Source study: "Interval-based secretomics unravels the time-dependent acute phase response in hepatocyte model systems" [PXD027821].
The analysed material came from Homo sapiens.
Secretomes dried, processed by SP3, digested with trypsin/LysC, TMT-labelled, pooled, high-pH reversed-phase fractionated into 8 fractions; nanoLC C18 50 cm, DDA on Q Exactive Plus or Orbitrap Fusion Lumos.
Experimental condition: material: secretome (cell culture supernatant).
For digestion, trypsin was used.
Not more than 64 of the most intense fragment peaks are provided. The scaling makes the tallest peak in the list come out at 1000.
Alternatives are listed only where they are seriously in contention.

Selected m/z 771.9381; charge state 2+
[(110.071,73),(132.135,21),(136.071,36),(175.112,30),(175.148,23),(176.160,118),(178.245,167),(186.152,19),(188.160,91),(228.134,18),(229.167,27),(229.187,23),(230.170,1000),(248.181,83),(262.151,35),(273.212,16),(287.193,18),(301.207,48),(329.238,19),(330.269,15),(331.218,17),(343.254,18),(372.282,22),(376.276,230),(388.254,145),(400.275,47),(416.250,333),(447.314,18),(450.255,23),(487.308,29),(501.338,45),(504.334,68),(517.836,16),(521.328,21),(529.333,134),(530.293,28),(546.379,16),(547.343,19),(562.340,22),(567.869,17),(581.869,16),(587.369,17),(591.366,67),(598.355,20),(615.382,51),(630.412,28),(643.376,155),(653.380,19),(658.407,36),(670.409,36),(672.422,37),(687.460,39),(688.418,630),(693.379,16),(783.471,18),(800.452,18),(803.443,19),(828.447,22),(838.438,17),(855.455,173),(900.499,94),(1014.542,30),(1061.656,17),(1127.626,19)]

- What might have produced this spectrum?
  [TMT6plex]-WLNPDPSQK[TMT6plex] (firm)

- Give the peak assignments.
  376.276,y1
504.334,y2
591.366,y3
688.418,y4
803.443,y5
900.499,y6
1014.542,y7
1127.626,y8
416.250,b1
529.333,b2
643.376,b3
855.455,b5
487.308,y2-NH3
670.409,y4-H2O
388.254,a1
501.338,a2
615.382,a3
228.134,int. LN
230.170,whole tag

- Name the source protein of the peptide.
  Osteopontin (SPP1, P10451), residues 43 to 51.

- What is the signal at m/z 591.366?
  For m/z 591.366, the assignment is y3: the last 3 residues (SQK), charge 1+.

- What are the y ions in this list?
  y1, y2, y3, y4, y5, y6, y7 and y8.